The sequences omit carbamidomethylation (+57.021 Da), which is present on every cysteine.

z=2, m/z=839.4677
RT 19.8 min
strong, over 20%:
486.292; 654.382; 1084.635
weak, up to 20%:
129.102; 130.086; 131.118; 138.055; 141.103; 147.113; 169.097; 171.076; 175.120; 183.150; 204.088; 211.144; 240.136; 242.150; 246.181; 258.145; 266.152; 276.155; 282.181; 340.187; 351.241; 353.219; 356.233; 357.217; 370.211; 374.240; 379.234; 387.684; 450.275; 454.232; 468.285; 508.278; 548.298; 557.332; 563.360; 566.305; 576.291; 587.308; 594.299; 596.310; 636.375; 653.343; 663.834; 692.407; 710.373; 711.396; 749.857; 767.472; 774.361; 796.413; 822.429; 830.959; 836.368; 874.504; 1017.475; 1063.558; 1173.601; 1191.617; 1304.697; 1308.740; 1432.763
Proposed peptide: LQQSHPLSATQIQVK [99%]
Modified residues: none
Formula: C73H124N22O23
Calculated monoisotopic mass: 1676.9210 Da
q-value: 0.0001
Protein match: Spectrin alpha chain, non-erythrocytic 1 (SPTAN1, Q13813)
Location: 321-335
Organism: Homo sapiens
Precursor neutral mass: 1676.921 Da
Marked peaks:
- 129.10: y1-18
- 130.09: y1-17
- 147.11: y1
- 242.15: b2
- 246.18: y2
- 357.22: y3-17
- 370.21: b3
- 374.24: y3
- 566.31: a5
- 576.29: b5-18
- 587.31: b11-18^2
- 594.30: b5
- 596.31: b11^2
- 830.96: p-17^2
- 874.50: y8
- 1063.56: b10
- 1084.64: y10
- 1173.60: b11-18
- 1191.62: b11
- 1304.70: b12
- 1308.74: y12
- 1432.76: b13

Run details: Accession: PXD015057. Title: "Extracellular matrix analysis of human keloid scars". In terms of species, the sample is from Homo sapiens. Sample conditions: material: dermis (de-epithelialized skin); extract: 0.5 M sodium chloride (loosely bound ECM fraction). Protease used: trypsin. Measurements were performed with Q Exactive as the instrument.